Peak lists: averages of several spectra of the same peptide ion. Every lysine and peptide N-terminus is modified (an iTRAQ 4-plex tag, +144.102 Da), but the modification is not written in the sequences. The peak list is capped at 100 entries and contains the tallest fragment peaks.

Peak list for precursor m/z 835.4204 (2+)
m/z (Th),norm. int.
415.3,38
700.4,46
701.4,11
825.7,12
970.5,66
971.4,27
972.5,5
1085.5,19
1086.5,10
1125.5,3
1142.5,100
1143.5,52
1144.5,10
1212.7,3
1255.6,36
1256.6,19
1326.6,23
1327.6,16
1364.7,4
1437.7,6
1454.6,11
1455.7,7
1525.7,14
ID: AQALGDTSSLEFMR
Probability correct: 99%
Runners-up: none
Mods: only the fixed ones | Molecular formula: C68[13C]3H116N19[15N]O24S | Matched intensity: 92% | Protein: Heat shock protein 90-5, chloroplastic (HSP90-5, Q9SIF2) | Residues: 657-670
Interpreted peaks: 415.3 (b3), 700.4 (b6), 701.4 (b6 iso1), 970.5 (y8), 971.4 (y8 iso1), 1085.5 (y9), 1086.5 (y9 iso1), 1125.5 (y10-17), 1142.5 (y10), 1143.5 (y10 iso1), 1255.6 (y11), 1256.6 (y11 iso1), 1326.6 (y12), 1327.6 (y12 iso1), 1364.7 (b12), 1437.7 (y13-17), 1454.6 (y13), 1455.7 (y13 iso1)

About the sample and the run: The biological material was derived from Arabidopsis thaliana. The data were collected using CID fragmentation. Fragment masses are of low resolution, good to about 0.5 m/z.